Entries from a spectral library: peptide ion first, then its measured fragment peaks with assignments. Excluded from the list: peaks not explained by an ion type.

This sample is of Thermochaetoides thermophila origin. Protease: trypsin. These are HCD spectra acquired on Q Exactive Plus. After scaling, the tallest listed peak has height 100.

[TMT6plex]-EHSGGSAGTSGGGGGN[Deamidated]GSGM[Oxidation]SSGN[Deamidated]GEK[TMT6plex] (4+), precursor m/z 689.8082
110.071[8] Imm-H
145.061[13] internal-SG
173.056[9] internal-GN[Deamidated]
230.170[19] intact tag
349.177[15] b5^2
359.213[9] b1
376.275[74] y1
383.688[35] b6-H2O^2
392.693[26] b6^2
419.205[28] b7-H2O^2
428.212[14] b7^2
447.717[8] b8-H2O^2
456.722[35] b8^2
496.272[20] b2
498.241[36] b9-H2O^2
505.318[28] y2
507.246[19] b9^2
541.757[16] b10-H2O^2
550.763[8] b10^2
562.340[79] y3
570.270[16] b11-H2O^2
583.305[10] b3
598.778[6] b12-H2O^2
607.785[13] b12^2
608.285[13] b12^2 iso1
627.289[8] b13-H2O^2
636.293[18] b13^2
655.803[9] b14-H2O^2
659.355[7] y4-H2O
664.805[23] b14^2
677.368[53] y4
684.314[7] b15-H2O^2
693.316[23] b15^2
697.349[15] b5
716.380[11] y5-H2O
734.389[100] y5
750.828[12] b16^2
766.367[9] b6-H2O
779.342[8] b17^2
779.842[8] b17^2 iso1
784.380[17] b6
803.410[6] y6-H2O
813.854[9] b18-H2O^2
821.422[40] y6
822.858[11] b18^2
827.419[10] a7
842.360[14] b19-H2O^2
851.367[17] b19^2
855.414[29] b7
890.441[12] y7-H2O
908.452[46] y7
912.439[25] b8
995.466[11] b9-H2O
1013.488[13] b9
1082.511[6] b10-H2O
1100.517[11] b10
1157.538[7] b11
1214.560[8] b12
Confidence in the match: 0.98

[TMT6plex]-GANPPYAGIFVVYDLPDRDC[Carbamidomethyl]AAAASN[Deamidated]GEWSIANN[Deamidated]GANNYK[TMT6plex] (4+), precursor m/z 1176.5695
120.081[23] Imm-F
136.076[7] Imm-Y
159.092[41] Imm-W
230.170[27] intact tag
302.098[10] internal-N[Deamidated]GE
358.230[14] b2
376.276[73] y1
389.130[11] internal-SN[Deamidated]GE
444.278[10] a3
472.272[98] b3
539.340[46] y2
562.781[7] y8^2
569.326[19] b4
653.383[40] y3
767.426[44] y4
829.442[20] b6
838.464[33] y5
878.459[7] y6-NH3
895.485[73] y6
900.481[29] b7
957.500[100] b8
993.484[14] y7-NH3
1010.512[62] y7
1070.584[58] b9
1107.529[18] y8-NH3
1124.554[66] y8
1145.595[11] b19^2
1178.568[23] y9-NH3
1195.592[71] y9
1217.653[20] b10
1261.121[12] b21^2
1296.646[34] b22^2
1308.686[11] y10
1316.719[14] b11
1332.165[40] b23^2
1367.678[32] b24^2
1395.710[16] y11
1411.191[13] b25^2
1415.784[7] b12
1468.716[13] b26^2
1561.742[14] b28^2
Confidence in the match: 0.95

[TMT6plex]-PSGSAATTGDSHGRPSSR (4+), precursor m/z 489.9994
110.071[90] Imm-H
112.086[10] Imm-R-NH3
159.075[9] internal-SA
175.118[38] y1
185.091[10] internal-PS
230.170[42] intact tag
262.150[10] y2
330.181[12] y6^2
390.200[11] y7-NH3^2
398.712[16] y7^2
438.220[10] internal-SHGR
442.229[89] y8^2
446.236[26] y4
471.276[33] b3
499.742[14] y9^2
528.253[79] y10^2
530.314[24] a4
540.298[38] b4-H2O
558.309[77] b4
570.267[13] y11-NH3^2
578.775[57] y11^2
601.349[43] a5
629.295[46] y12^2
629.350[100] b5
629.801[47] y12^2 iso1
642.332[22] y6-NH3
655.815[16] y13-H2O^2
664.818[31] y13^2
700.385[46] b6
783.420[14] b7-H2O
Confidence in the match: 0.99